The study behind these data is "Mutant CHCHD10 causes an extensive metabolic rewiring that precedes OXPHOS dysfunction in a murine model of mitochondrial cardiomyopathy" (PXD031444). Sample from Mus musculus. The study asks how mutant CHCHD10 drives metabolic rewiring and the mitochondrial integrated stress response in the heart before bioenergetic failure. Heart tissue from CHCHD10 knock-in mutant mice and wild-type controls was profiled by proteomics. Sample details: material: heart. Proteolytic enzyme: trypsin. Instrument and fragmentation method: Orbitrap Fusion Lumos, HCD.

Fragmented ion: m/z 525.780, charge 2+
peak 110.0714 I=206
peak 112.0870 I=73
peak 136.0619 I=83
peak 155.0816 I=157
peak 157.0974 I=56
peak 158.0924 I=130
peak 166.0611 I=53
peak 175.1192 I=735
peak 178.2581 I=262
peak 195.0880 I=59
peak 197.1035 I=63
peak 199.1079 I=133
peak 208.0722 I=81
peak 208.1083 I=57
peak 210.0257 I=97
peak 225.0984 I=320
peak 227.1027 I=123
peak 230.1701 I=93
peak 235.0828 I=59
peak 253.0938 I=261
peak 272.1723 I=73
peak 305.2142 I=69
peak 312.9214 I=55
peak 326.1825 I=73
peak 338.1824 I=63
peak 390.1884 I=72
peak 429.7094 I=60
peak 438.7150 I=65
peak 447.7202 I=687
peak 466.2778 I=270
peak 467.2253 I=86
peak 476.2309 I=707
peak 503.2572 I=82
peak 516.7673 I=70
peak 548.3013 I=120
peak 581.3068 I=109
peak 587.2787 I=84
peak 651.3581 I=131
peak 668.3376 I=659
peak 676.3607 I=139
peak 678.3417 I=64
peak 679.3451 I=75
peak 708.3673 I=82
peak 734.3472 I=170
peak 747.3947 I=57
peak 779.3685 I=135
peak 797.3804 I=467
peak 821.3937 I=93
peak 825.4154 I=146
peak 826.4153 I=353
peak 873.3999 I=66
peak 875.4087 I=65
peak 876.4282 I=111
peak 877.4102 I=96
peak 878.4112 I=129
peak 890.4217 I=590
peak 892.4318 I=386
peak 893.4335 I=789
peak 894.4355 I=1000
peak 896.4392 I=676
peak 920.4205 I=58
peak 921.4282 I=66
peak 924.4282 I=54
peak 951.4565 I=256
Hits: {"[TMTpro]-GGEQAER": 0.90}
Modifications: a TMTpro tag on the N-terminus; Chemical formula: C36[13C]7H72N12[15N]2O16; Theoretical neutral mass: 1049.5426 Da; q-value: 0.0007; Neutral mass: 1049.545 Da; Order not fixed by the main ion series: G1-E3
Ion assignments: 175.12 = y1 | 503.26 = y4 | 548.30 = b3 | 676.36 = b4 | 747.39 = b5 | 876.43 = b6 | 158.09 = y1-17 | 516.77 = parent-18^2 | 112.09 = R-17 immonium | 305.21 = whole tag